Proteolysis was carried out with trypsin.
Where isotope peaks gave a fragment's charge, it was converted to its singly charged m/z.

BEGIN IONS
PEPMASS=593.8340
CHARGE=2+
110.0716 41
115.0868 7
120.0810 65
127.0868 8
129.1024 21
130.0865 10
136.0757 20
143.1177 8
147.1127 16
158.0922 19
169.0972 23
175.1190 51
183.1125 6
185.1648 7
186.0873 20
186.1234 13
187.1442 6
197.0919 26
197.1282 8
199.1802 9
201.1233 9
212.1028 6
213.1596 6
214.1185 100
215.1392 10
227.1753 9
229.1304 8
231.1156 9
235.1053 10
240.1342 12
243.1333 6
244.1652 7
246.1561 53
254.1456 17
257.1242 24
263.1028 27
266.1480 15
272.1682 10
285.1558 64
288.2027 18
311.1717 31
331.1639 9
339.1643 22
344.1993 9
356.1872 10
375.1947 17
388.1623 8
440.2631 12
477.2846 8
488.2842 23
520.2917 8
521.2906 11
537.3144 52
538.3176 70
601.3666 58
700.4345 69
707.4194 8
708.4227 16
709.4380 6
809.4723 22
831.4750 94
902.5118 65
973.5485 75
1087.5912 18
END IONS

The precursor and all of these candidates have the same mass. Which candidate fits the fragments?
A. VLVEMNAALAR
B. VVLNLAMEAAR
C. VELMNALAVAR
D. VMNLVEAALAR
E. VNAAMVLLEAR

E, which is VNAAMVLLEAR.

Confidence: secure, 99%
Ions assigned: y1-17 = 158.0922, y1 = 175.1190, internal VL-28 = 185.1648, internal NA = 186.0873, a2 = 186.1234, b2-17 = 197.0919, internal LL-28 = 199.1802, internal VL = 213.1596, b2 = 214.1185, internal LE-28 = 215.1392, internal LL = 227.1753, y2-17 = 229.1304, internal MV = 231.1156, internal LE = 243.1333, y2 = 246.1561, internal NAA = 257.1242, b3 = 285.1558, b4-17 = 339.1643, internal MVL = 344.1993, y3 = 375.1947, internal NAAM = 388.1623, y4 = 488.2842, y5 = 601.3666, y6 = 700.4345, y7 = 831.4750, y8 = 902.5118, y9 = 973.5485, y10 = 1087.5912